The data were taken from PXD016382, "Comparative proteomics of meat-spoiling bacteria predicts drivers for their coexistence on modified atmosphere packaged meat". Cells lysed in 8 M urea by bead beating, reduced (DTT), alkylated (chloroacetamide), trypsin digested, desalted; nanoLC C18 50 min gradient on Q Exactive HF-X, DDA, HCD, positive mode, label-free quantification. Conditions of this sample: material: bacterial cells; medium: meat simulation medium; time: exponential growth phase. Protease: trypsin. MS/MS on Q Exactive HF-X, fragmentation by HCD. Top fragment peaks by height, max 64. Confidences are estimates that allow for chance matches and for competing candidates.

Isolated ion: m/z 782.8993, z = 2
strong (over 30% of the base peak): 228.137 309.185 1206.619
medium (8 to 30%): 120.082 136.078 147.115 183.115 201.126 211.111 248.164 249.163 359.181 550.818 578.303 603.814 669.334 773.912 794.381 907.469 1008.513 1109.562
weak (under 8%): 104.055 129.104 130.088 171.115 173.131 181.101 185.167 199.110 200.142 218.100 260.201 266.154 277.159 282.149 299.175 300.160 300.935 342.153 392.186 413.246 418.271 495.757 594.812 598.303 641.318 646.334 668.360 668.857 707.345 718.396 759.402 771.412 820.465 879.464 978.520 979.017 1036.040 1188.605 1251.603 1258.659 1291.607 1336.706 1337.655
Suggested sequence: LNMPTTLSEC(+57.02)GITK, probability 99%
Modified residues: carbamidomethylation on C10
Calculated monoisotopic mass: 1563.7637 Da
Share of listed intensity explained: 61%
Bond coverage: 11 of 13
From protein: 1-propanol dehydrogenase PduQ (RAK27_04030, A0AAW9JT90)
Residues: 324-337
Measured neutral mass: 1563.784 Da
Stretches of unproven order: L1-N2, G11-I12
Ion assignments:
m/z 228.137: b_2
m/z 1206.619: y_11
m/z 603.814: y_11^2+
m/z 794.381: y_7
m/z 1008.513: y_9
m/z 1109.562: y_10
m/z 211.111: b_2-NH3
m/z 669.334: y_12^2+
m/z 201.126: internal LS
m/z 359.181: b_3
m/z 907.469: y_8
m/z 248.164: y_2
m/z 147.115: y_1
m/z 183.115: internal LS-H2O
m/z 578.303: y_5
m/z 129.104: y_1-H2O
m/z 199.110: internal PT
m/z 104.055: immonium M
m/z 1337.655: y_12
m/z 173.131: internal LS-CO
m/z 200.142: a_2
m/z 171.115: internal GI
m/z 707.345: y_6
m/z 282.149: internal PTT-H2O
m/z 594.812: y_11-H2O^2+
m/z 1188.605: y_11-H2O
m/z 342.153: b_3-NH3
m/z 413.246: internal PTTL
m/z 418.271: y_4
m/z 495.757: y_9-H2O^2+
m/z 130.088: y_1-NH3
m/z 181.101: internal PT-H2O
m/z 771.412: b_7
m/z 300.160: internal PTT